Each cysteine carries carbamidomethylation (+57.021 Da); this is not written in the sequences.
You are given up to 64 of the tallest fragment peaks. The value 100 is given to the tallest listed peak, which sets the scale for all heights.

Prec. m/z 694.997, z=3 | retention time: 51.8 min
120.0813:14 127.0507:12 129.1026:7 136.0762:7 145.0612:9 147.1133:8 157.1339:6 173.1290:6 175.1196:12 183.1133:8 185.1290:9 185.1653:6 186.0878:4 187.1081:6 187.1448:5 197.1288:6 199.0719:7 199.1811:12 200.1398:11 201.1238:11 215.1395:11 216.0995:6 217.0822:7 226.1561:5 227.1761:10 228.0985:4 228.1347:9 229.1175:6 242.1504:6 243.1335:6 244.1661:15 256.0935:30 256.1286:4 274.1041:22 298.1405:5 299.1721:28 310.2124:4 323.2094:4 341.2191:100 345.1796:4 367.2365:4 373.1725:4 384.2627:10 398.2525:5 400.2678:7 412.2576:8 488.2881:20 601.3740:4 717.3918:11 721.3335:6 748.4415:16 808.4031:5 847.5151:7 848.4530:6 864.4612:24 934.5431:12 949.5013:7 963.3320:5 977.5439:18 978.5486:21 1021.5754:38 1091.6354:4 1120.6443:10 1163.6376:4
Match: NPCGCTGSEVSSVFIFPPK (prob. 0.99)
PTMs: only the fixed ones
Calculated monoisotopic mass: 2081.9550 Da
Intensity explained: 46%
Cleavages seen: 10 of 18
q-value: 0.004
Order not fixed by the main ion series: N1-E9
Matched peaks:
120.0813 imm. F
129.1026 y1-H2O
147.1133 y1
226.1561 y2-H2O
244.1661 y2
256.0935 GSE-H2O internal
274.1041 GSE internal
323.2094 y3-H2O
341.2191 y3
373.1725 GSEV internal
488.2881 y4
601.3740 y5
748.4415 y6
847.5151 y7
934.5431 y8
963.3320 b9
1021.5754 y9
1120.6443 y10

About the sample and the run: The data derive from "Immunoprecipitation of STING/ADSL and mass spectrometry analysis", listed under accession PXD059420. Source organism: Homo sapiens. Recorded for this sample: strain: BT-549; material: cells; genotype: Flag-STING expression; treatment: anti-Flag immunoprecipitation. Cleaved with trypsin. MS instrument: LTQ Orbitrap Elite | fragmentation: HCD.